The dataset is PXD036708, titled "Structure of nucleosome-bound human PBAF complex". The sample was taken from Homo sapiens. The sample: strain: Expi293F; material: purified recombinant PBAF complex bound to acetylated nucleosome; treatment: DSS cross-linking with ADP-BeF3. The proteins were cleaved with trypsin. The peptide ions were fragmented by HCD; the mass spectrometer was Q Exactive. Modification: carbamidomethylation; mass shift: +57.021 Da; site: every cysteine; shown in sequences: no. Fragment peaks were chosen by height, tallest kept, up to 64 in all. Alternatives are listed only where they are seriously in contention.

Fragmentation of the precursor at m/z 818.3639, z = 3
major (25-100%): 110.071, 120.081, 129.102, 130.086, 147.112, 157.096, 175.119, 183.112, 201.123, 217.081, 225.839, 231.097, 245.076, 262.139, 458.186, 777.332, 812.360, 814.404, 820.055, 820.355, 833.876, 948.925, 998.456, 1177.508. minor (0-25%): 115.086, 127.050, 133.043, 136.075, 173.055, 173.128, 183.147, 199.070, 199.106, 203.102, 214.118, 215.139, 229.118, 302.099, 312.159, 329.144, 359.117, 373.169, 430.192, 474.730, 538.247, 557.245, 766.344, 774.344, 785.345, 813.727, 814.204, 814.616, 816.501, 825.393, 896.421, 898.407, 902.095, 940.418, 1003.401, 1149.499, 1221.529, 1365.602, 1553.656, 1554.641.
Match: VGGN[+0.9840]EVTELSTGSSGHDSSLFEDK
Certainty: 0.98
Modifications: deamidation on N4
Calculated monoisotopic mass: 2452.0878 Da
Precursor mass error: -7.3 ppm
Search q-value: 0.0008
Protein match: Bromodomain-containing protein 7 (BRD7, Q9NPI1)
Organism: Homo sapiens
Observed mass: 2452.070 Da
Order not shown by the fragments: S10-T11, G12-S13, S14-H16, S18-L20, F21-E22
Explained peaks: 110.071 Imm-H | 120.081 Imm-F | 129.102 a2 | 130.086 y1-NH3 | 147.112 y1 | 157.096 b2 | 173.055 GN[+0.9840] internal | 173.128 VT-CO internal | 183.112 VT-H2O internal | 201.123 VT internal | 203.102 TE-CO internal | 214.118 b3 | 217.081 N[+0.9840]E-CO internal | 229.118 EV internal | 231.097 TE internal | 245.076 N[+0.9840]E internal | 262.139 y2 | 302.099 GN[+0.9840]E internal | 329.144 b4 | 359.117 GGN[+0.9840]E internal | 373.169 y3-H2O | 430.192 a5 | 458.186 b5 | 538.247 y4 | 557.245 b6 | 777.332 y15^2 | 785.345 y23^3 | 812.360 precursor-H2O^3 | 825.393 y7 | 833.876 y16^2 | 898.407 y17^2 | 940.418 y8 | 948.925 y18^2 | 998.456 y19^2 | 1177.508 y23^2 | 1221.529 y11 | 1365.602 y13 | 1553.656 y15